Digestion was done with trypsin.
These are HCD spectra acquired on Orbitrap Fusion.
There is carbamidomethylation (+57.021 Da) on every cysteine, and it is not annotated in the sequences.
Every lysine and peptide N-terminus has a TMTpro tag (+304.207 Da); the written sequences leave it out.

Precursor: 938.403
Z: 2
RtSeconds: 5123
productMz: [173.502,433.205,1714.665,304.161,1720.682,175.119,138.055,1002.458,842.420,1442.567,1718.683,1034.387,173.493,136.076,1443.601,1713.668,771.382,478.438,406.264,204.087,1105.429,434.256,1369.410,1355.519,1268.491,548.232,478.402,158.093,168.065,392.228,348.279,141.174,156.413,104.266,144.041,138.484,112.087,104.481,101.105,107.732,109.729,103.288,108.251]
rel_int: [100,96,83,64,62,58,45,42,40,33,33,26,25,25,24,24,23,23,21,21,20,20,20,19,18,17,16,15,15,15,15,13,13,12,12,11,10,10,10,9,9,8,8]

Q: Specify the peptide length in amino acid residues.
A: 12 residues in total.

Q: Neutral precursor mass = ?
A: It is 1874.791 Da, since (m/z − 1.00728) × 2 gives that value.

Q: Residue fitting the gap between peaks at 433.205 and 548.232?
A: The spacing comes out at 115.027. That corresponds to aspartate (D), residue mass 115.027.

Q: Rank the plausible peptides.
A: ESSYACYYDEER
Certainty: confident
Alternative assignments: -

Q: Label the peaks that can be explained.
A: 175.119 (y1) | 304.161 (y2) | 433.205 (y3) | 548.232 (y4) | 1034.387 (y7) | 1105.429 (y8) | 1268.491 (y9) | 1355.519 (y10) | 1442.567 (y11) | 434.256 (b1) | 771.382 (b4) | 842.420 (b5) | 1002.458 (b6) | 1443.601 (b9) | 158.093 (y1-NH3) | 406.264 (a1) | 112.087 (imm. R-NH3) | 136.076 (imm. Y)